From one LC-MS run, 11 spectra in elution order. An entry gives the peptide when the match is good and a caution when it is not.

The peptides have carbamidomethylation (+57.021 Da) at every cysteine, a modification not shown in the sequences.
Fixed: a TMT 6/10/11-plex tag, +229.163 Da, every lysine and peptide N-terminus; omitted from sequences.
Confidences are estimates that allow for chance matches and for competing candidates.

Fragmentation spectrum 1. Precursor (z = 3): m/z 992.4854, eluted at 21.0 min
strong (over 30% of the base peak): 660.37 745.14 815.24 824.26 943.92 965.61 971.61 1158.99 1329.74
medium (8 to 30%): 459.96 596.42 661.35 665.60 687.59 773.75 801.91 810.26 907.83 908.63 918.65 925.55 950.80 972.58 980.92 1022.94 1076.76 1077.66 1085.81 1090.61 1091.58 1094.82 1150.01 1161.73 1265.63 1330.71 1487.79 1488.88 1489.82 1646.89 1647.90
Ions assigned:
y6: 660.37
y11: 1090.61
y12 +A: 1161.73
y14 +PA: 1329.74
y14^2: 665.60
y16 +GT: 1487.79
y17^2 +D: 801.91
y20^2 +PAE: 950.80
b4: 918.65
b4^2: 459.96
b6 +GT: 1076.76
b9^2 +PAE: 687.59
b10 +D: 1488.88
b11^2 +G: 773.75
b12 +T: 1646.89
b12^2: 824.26
b15^2 +PAA: 943.92
b17^2 +TG: 1022.94
b19^2 +GS: 1094.82
b20^2 +Q: 1158.99
b19-H2O^2: 1085.81
y6 isotope: 661.35
y11 isotope: 1091.58
y14 isotope: 1330.71
b10 isotope: 1489.82
b12 isotope: 1647.90
Top hit: KSEDGTPAEDGTPAATGGSQPPSM[Oxidation]GR [fairly high, 90%]
Theoretical neutral mass: 2974.4344 Da | From protein: Myb-binding protein 1A (MYBBP1A, Q9BQG0)

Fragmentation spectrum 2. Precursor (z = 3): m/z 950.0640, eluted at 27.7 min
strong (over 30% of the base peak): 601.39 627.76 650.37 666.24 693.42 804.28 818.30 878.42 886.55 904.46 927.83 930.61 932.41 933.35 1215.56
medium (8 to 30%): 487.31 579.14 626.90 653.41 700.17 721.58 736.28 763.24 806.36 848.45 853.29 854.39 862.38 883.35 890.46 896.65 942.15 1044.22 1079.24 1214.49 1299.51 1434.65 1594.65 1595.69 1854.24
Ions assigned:
y7: 693.42
y12: 1214.49
y14 +GY: 1434.65
y15 +C: 1594.65
y18^2 +GSD: 927.83
b3 +GLS: 487.31
b5 +PH: 721.58
b10^2: 627.76
b12^2 +CG: 736.28
b13^2 +Y: 818.30
y15 isotope: 1595.69
Top hit: GLSPHCNGSDCGYSSSMEGSETGSR [fairly high, 90%]
Theoretical neutral mass: 2847.1697 Da | From protein: Gametogenetin-binding protein 2 (GGNBP2, Q9H3C7)

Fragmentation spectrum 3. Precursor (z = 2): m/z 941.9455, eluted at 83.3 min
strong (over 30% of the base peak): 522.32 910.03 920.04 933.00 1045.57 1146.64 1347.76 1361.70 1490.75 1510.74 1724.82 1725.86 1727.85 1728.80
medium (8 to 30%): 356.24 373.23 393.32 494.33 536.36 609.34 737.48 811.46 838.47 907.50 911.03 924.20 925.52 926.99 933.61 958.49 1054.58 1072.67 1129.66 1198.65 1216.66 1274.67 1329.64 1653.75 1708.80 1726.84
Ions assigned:
y3 +PTR: 373.23
y4 +Y: 536.36
y7 +GSM: 811.46
y8 +F: 958.49
y9 +S: 1045.57
y10 +T: 1146.64
y11 +Q: 1274.67
y12 +S: 1361.70
y13 +E: 1490.75
b1 +Y: 393.32
b2 +E: 522.32
b3 +S: 609.34
b4 +Q: 737.48
b5 +T: 838.47
b6 +S: 925.52
b7 +F: 1072.67
b8 +G: 1129.66
b9 +S: 1216.66
b10 +M: 1347.76
b11 +Y: 1510.74
b13 +PT: 1708.80
y3-NH3: 356.24
b6-H2O: 907.50
b7-H2O: 1054.58
b9-H2O: 1198.65
b10-H2O: 1329.64
a2: 494.33
precursor-H2O^2: 933.00
Top hit: YESQTSFGSMYPTR [high, 99%]
Theoretical neutral mass: 1881.8770 Da | From protein: CXXC-type zinc finger protein 1 (CXXC1, Q9P0U4)

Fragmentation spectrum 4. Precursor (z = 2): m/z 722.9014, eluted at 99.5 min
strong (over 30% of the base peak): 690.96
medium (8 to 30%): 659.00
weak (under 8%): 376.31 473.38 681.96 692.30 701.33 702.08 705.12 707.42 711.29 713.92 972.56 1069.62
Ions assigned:
y1 +K: 376.31
b7: 1069.62
precursor-H2O^2: 713.92
Top hit: M[Oxidation]FGM[Oxidation]VLEK [low, 60%]; NEQHTVMK [very low, 15%]
The fragments do not clearly separate these candidates.

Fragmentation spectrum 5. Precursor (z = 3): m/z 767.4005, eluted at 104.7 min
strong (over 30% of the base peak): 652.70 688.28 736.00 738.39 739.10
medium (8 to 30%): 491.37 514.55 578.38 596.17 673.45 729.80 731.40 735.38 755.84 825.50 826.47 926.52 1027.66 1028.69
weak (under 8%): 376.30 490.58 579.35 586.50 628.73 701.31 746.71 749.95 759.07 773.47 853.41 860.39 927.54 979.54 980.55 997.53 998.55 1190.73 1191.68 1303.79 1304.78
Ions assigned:
y1 +K: 376.30
y2 +D: 491.37
y3 +S: 578.38
y4 +C: 738.39
y5 +S: 825.50
y6 +T: 926.52
y7 +A: 997.53
b4: 673.45
b8: 1027.66
b8^2: 514.55
b9 +Y: 1190.73
b9^2: 596.17
b10 +I: 1303.79
b10^2: 652.70
b11^2 +A: 688.28
y7-H2O: 979.54
y7-NH3: 980.55
y3 isotope: 579.35
y5 isotope: 826.47
y6 isotope: 927.54
b8 isotope: 1028.69
b10 isotope: 1304.78
Top hit: VQTDPSGIYIATSCSDK [high, 99%]
Theoretical neutral mass: 2299.1772 Da | From protein: Mitogen-activated protein kinase-binding protein 1 (MAPKBP1, O60336)

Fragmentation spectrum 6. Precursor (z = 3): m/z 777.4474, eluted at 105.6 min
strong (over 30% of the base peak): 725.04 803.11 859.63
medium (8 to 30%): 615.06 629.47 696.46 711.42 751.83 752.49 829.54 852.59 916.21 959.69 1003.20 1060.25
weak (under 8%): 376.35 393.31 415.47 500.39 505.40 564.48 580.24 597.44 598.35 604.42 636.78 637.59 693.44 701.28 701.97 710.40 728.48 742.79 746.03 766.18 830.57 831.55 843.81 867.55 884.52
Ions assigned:
y1 +K: 376.35
y2 +E: 505.40
y3 +V: 604.42
y5 +PQ: 829.54
y5^2: 415.47
b9^2: 751.83
Top hit: KPLVEMDETPQVEK [fairly high, 90%]
Theoretical neutral mass: 2329.3172 Da | From protein: Integrator complex subunit 13 (INTS13, Q9NVM9)

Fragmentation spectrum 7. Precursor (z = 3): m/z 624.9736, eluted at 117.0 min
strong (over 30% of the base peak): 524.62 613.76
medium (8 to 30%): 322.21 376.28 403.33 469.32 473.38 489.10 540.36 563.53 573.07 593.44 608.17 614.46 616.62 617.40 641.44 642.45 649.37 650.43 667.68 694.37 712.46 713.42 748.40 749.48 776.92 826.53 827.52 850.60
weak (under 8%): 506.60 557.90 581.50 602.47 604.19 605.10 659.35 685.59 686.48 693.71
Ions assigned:
y2 +FR: 322.21
y3 +F: 469.32
y4 +A: 540.36
y5 +T: 641.44
y6 +A: 712.46
y7 +N: 826.53
y9^2 +NA: 506.60
y11^2 +GG: 563.53
b3 +CMQ: 649.37
b4 +V: 748.40
b7^2 +GGN: 489.10
b8^2 +A: 524.62
b9^2 +N: 581.50
y5 isotope: 642.45
Top hit: CMQVGGNANATAFFR [high, 99%]
Theoretical neutral mass: 1871.8974 Da | From protein: ADP-ribosylation factor GTPase-activating protein 2 (ARFGAP2, Q8N6H7)

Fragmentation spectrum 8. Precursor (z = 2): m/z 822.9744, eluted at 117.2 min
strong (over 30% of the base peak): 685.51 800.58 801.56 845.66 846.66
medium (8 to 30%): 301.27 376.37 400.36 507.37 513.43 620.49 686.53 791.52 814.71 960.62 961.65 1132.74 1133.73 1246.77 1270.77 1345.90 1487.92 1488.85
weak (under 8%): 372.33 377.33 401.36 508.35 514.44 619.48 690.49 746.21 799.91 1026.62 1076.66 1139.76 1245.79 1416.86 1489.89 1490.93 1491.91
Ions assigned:
y1 +K: 376.37
y2 +M: 507.37
y3 +L: 620.49
y5 +PQ: 845.66
y6 +D: 960.62
y8 +GD: 1132.74
y9 +L: 1245.79
b1 +A: 301.27
b2 +V: 400.36
b3 +L: 513.43
b5 +GD: 685.51
b6 +D: 800.58
a2: 372.33
Top hit: AVLGDDPQLMK [high, 99%]
Theoretical neutral mass: 1643.9322 Da | From protein: TAF6-like RNA polymerase II p300/CBP-associated factor-associated factor 65 kDa subunit 6L (TAF6L, Q9Y6J9)

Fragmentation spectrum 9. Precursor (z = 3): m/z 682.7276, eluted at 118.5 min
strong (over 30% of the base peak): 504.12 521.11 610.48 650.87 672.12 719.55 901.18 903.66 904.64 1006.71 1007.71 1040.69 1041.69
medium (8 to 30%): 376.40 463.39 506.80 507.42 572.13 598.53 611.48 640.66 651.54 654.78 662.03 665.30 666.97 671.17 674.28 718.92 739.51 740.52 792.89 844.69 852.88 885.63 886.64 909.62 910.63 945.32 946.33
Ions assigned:
y1 +K: 376.40
y2 +S: 463.39
y3 +F: 610.48
y4 +E: 739.51
y6 +GL: 909.62
y7 +P: 1006.71
y7^2: 504.12
y10^2 +SAH: 651.54
y14^2: 852.88
b7: 903.66
b8 +H: 1040.69
b8^2: 521.11
b11^2 +PGL: 654.78
b12^2 +E: 718.92
b13^2 +F: 792.89
b7-H2O: 885.63
y3 isotope: 611.48
y6 isotope: 910.63
Top hit: ILTTSSAHPGLEFSK [high, 99%]
Theoretical neutral mass: 2045.1563 Da | From protein: FAST kinase domain-containing protein 5, mitochondrial (FASTKD5, Q7L8L6)

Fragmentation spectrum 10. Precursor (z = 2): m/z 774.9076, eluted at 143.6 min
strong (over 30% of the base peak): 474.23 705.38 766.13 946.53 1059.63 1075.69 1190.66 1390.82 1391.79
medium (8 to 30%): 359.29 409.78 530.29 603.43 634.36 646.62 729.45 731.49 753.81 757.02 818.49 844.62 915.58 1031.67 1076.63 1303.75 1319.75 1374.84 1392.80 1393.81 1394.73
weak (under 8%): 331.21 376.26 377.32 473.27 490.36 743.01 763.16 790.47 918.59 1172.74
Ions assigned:
y4: 490.36
y5 +L: 603.43
y6 +Q: 731.49
y7 +L: 844.62
y8 +A: 915.58
y9 +C: 1075.69
y10 +D: 1190.66
b2 +ED: 474.23
b3 +C: 634.36
b4 +A: 705.38
b5 +L: 818.49
b6 +Q: 946.53
b7 +L: 1059.63
b9 +ML: 1303.75
b10 +A: 1374.84
y4-NH3: 473.27
a1: 331.21
a5: 790.47
a6: 918.59
y3 or b1: 359.29
precursor-H2O^2: 766.13
y9 isotope: 1076.63
Top hit: EDCALQLMLAR [high, 99%]
Theoretical neutral mass: 1547.8003 Da | From protein: Pericentrin (PCNT, O95613)

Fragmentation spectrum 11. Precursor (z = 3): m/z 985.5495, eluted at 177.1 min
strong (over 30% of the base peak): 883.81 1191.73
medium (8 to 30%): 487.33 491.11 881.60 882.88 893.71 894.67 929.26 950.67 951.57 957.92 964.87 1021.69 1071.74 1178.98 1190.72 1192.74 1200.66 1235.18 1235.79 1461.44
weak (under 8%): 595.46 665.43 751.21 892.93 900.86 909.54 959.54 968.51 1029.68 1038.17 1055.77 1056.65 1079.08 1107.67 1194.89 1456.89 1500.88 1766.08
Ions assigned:
y4: 487.33
y8: 881.60
y9 +S: 968.51
y10 +S: 1055.77
y17^2: 882.88
b3 +HVE: 595.46
b6 +VSQ: 909.54
b7^2 +A: 491.11
b9 +PL: 1190.72
b22^2: 1235.18
b16^2 or y9-H2O: 950.67
y10 isotope: 1056.65
Top hit: HVEVSQAPLPPAPAYLSSPLALPSQR [fairly high, 90%]
Theoretical neutral mass: 2953.6228 Da | From protein: NF-kappa-B essential modulator (IKBKG, Q9Y6K9)

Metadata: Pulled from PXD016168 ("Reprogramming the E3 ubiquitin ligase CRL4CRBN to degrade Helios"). Derived from Homo sapiens. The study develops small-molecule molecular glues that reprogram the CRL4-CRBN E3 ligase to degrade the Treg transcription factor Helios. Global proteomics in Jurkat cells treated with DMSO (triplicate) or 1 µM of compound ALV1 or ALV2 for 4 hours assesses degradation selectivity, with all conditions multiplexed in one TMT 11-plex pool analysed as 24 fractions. The sample: run type: fraction series; strain: Jurkat; material: cells; health: T-cell acute lymphoblastic leukemia cell line; time: 4 hours; tmt channels: vehicle (DMSO) x3, ALV1 1 µM, ALV2 1 µM; fraction: 20. Proteins were subjected to digestion with trypsin. Peptides were fragmented with CID and the spectra were recorded on Orbitrap Fusion Lumos. Fragments were measured at unit resolution, so match them within 0.5 m/z.